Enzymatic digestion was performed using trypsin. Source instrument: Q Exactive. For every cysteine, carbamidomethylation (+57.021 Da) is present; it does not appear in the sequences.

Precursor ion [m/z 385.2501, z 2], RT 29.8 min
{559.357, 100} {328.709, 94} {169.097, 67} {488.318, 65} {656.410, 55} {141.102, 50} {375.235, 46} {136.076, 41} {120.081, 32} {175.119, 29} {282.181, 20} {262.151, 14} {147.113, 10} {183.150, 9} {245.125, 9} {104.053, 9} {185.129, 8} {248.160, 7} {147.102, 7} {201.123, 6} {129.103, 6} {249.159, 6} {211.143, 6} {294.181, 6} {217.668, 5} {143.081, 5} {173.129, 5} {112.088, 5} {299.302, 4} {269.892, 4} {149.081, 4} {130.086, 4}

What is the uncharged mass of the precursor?
Taking the proton mass 1.00728 off the m/z and then multiplying by 2 gives 768.486 Da.

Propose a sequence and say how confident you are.
IPAIISR
Estimated confidence: 0.99

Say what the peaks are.
mz,ion
175.119,y1
262.151,y2
375.235,y3
488.318,y4
559.357,y5
656.410,y6
328.709,y6++
211.143,b2
282.181,b3
245.125,y2-NH3
183.150,a2
141.102,internal-PA-CO
169.097,internal-PA
173.129,internal-IS-CO
185.129,internal-AI
201.123,internal-IS
112.088,immonium R-NH3

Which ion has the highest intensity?
You are looking at y5 at m/z 559.357, which corresponds to the last 5 residues (AIISR), charge 1+.